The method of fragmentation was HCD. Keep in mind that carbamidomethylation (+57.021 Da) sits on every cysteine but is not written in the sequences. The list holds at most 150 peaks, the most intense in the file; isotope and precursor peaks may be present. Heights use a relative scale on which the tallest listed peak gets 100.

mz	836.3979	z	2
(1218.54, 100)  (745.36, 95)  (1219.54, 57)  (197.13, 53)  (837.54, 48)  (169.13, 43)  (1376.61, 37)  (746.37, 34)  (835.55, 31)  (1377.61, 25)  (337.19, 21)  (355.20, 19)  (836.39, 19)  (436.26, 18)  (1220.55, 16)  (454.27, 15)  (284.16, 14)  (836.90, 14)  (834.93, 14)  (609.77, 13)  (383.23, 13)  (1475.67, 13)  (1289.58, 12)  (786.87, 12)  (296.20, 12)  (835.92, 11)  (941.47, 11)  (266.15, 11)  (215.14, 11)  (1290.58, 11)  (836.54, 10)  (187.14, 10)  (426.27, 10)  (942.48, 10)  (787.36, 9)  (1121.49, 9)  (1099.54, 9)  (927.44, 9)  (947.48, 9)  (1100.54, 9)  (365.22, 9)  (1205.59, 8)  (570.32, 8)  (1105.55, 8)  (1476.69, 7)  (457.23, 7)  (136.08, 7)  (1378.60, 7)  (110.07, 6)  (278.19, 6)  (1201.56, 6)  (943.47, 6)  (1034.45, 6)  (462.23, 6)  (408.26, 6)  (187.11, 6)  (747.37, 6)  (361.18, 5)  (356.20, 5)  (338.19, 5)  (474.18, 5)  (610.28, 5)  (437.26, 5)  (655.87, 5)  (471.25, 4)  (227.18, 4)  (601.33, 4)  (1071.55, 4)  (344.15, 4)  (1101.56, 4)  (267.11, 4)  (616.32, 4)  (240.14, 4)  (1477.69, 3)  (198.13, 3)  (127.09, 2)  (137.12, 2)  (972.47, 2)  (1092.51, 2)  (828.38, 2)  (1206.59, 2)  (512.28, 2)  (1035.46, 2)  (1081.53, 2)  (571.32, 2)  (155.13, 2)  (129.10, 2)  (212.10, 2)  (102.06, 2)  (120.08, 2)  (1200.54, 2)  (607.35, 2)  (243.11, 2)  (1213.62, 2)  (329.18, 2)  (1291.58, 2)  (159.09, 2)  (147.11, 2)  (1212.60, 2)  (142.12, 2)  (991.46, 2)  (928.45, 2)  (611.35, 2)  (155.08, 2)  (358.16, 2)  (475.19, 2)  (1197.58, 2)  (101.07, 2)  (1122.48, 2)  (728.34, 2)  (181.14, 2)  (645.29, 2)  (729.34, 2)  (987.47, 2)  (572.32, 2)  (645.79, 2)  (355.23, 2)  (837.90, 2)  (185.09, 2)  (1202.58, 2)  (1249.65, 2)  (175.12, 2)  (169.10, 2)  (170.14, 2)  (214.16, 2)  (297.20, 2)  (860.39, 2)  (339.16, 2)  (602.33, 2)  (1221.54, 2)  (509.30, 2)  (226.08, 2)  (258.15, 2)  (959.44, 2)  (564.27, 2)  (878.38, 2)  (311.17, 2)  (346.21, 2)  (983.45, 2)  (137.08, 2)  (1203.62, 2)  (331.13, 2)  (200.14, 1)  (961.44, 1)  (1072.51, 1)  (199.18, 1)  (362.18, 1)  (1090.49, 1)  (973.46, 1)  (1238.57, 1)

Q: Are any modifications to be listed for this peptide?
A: Modifications to report: none.

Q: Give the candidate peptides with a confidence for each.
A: VPVSAPSSSDPWTGRE
Reliability: 0.90

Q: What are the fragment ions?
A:
102.06 immonium E
159.09 immonium W
169.10 internal-AP
169.13 a2
170.14 a2 isotope
185.09 internal-PS
187.11 internal-VS
197.13 b2
198.13 b2 isotope
240.14 internal-VSA-H2O
258.15 internal-VSA
266.15 internal-PVS-H2O
278.19 b3-H2O
284.16 internal-PVS
296.20 b3
297.20 b3 isotope
355.20 internal-PVSA
355.23 a4
361.18 y3
365.22 b4-H2O
383.23 b4
426.27 a5
436.26 b5-H2O
437.26 b5-H2O isotope
454.27 b5
462.23 y4
474.18 internal-PSSSD
475.19 internal-PSSSD isotope
609.77 y11++
610.28 y11++ isotope
645.29 y12++
645.79 y12++ isotope
728.34 y6-NH3
729.34 y6-NH3 isotope
745.36 y6
746.37 y6 isotope
747.37 y6 2nd isotope
786.87 y15++
787.36 y15++ isotope
860.39 y7
927.44 b10
928.45 b10 isotope
1034.45 y9
1035.46 y9 isotope
1121.49 y10
1218.54 y11
1219.54 y11 isotope
1220.55 y11 2nd isotope
1221.54 y11 3rd isotope
1289.58 y12
1290.58 y12 isotope
1291.58 y12 2nd isotope
1376.61 y13
1377.61 y13 isotope
1475.67 y14

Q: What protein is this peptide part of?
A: E3 ubiquitin-protein ligase CBL (CBL, P22681), residues 598 to 613.

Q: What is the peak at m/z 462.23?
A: The m/z 462.23 peak is y4, meaning the last 4 residues (TGRE), charge 1+.

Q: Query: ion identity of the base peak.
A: For m/z 1218.54, the assignment is y11: the last 11 residues (PSSSDPWTGRE), charge 1+.